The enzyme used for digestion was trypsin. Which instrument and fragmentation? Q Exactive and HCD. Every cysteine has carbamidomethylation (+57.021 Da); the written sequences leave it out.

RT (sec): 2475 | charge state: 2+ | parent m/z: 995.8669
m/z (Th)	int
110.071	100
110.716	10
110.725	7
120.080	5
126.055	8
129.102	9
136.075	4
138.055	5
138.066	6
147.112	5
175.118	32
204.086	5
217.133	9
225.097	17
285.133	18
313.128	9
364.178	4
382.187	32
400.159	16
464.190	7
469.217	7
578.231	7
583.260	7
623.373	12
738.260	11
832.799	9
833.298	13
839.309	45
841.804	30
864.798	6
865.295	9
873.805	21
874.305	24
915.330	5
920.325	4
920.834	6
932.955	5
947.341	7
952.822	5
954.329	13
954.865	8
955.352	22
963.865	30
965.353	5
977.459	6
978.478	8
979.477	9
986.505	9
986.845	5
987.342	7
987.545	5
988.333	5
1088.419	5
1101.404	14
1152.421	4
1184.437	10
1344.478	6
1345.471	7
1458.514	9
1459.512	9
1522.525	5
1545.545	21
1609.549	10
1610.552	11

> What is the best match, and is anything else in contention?
PFHSNCM[Oxidation]FDTCNCER (0.99)

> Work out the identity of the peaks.
110.071 [Imm-H], 839.309 [y6], 175.118 [y1], 382.187 [b3], 963.865 [prec-CH4SO 2+], 841.804 [y13-CH4SO 2+], 874.305 [y13 2+ M+1], 1545.545 [y12-CH4SO], 873.805 [y13 2+], 285.133 [internal FH], 225.097 [internal HS], 1101.404 [y8], 954.329 [y7], 738.260 [y5], 1610.552 [y12 M+1], 1184.437 [y9-CH4SO], 1609.549 [y12], 217.133 [a2], 865.295 [y13-NH3 2+], 1459.512 [y11-CH4SO M+1], 1458.514 [y11-CH4SO], 987.342 [prec-NH3 2+], 947.341 [y14 2+], 578.231 [y4], 469.217 [b4], 464.190 [y3], 583.260 [b5], 1345.471 [y10-CH4SO M+1], 1344.478 [y10-CH4SO], 864.798 [y13-H2O 2+], 120.080 [Imm-F], 1522.525 [y11], 1088.419 [b9-CH4SO], 1152.421 [b9], 364.178 [b3-H2O]